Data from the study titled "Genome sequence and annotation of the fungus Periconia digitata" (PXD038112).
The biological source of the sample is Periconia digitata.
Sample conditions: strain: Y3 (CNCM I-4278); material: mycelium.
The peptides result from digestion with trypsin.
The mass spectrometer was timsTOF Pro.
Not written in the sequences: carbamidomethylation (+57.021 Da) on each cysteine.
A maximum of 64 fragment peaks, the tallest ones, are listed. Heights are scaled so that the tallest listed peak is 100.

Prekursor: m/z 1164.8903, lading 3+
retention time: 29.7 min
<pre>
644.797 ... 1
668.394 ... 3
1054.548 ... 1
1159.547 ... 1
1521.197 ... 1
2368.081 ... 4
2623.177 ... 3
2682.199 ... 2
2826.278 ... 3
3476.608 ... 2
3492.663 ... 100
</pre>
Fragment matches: y11^2+ 644.797, b6 668.394, b12 1054.548, y26 2368.081, prec 3492.663
Proposed sequence: DLLLNVGSGGGAAPAAGGAAAGGAADAAAPAEEEKEEEK
Certainty: 60%
Other possibilities: none in contention